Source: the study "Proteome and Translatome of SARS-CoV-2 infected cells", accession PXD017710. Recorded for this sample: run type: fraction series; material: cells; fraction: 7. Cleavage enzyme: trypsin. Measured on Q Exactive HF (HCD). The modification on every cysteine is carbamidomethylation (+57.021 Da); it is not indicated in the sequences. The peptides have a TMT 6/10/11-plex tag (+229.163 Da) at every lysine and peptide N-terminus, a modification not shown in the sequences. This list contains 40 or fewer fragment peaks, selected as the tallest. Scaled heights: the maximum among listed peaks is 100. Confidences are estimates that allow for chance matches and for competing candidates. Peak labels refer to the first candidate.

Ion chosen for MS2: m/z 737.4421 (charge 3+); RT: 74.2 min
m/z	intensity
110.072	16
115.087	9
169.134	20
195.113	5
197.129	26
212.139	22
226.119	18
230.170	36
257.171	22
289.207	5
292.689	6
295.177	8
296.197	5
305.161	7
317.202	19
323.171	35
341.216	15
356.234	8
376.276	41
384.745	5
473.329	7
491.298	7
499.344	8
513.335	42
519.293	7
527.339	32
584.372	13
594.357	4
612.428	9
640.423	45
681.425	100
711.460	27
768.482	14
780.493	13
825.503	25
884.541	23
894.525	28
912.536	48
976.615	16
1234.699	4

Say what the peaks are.
681.43: y4 | 912.54: b8 | 640.42: b4 | 513.34: y2 | 376.28: y1 | 230.17: cleaved tag | 323.17: PPQ internal | 527.34: b3 | 894.53: b8-H2O | 711.46: b5 | 197.13: PV internal | 825.50: b7 | 884.54: a8 | 257.17: y2++ | 169.13: PV-CO internal | 317.20: b1 | 226.12: PQ internal | 976.62: y7 | 110.07: imm. H | 341.22: y4++ | 768.48: b6 | 780.49: y5 | 584.37: y3 | 612.43: a4 | 499.34: a3 | 519.29: PPQPV internal | 292.69: y3++ | 195.11: PP internal | 296.20: PVV internal | 289.21: a1 | 1234.70: b11

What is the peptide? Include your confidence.
SPLLAGGSPPQPVVPAHK (almost certain)

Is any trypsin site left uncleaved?
Zero.

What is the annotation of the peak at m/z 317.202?
mz=317.202; ion=b1; description=the first residue (S), charge 1+

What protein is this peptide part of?
Nucleoporin NUP35 (NUP35, Q8NFH5), residues 66 to 83.